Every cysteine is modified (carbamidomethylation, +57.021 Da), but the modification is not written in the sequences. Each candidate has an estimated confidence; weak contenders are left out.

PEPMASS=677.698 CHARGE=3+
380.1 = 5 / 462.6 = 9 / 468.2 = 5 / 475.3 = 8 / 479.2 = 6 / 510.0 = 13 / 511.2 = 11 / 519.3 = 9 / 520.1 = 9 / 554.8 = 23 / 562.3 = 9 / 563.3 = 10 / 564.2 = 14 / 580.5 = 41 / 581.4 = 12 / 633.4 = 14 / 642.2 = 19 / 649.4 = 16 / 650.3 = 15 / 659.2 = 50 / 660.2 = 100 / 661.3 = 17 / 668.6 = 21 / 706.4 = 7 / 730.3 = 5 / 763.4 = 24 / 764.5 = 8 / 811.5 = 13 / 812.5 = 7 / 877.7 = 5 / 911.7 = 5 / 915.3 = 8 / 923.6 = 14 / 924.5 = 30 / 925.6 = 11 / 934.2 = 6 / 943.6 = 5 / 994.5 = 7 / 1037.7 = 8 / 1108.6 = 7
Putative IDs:
* LAADDIVIIIACGGSSNTIK: 90%
Modifications: only the fixed ones; Molecular formula: C87H151N23O30S; Monoisotopic mass: 2030.0718 Da; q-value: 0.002; Observed mass: 2030.072 Da
Fragment matches: y4 (475.3), y5 (562.3), y6 (649.4), y7 (706.4), y8 (763.4), y9 (923.6), y10 (994.5), b8 (811.5), b9 (924.5), b10 (1037.7), b10²⁺ (519.3), b11 (1108.6), b5-H2O (468.2), b18-H2O²⁺ (877.7), b19-H2O²⁺ (934.2), y8 M+1 (764.5), b8 M+1 (812.5), b9 M+1 (925.6)

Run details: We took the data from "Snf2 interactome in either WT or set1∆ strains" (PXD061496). Source organism: Saccharomyces cerevisiae. Sample details: material: Snf2-GFP affinity purification; extract: GFP nanobody pull-down, in-gel trypsin digest. Proteins were cut into peptides with trypsin. Instrument | Orbitrap Fusion. The fragment scans are low resolution (about ±0.5 m/z).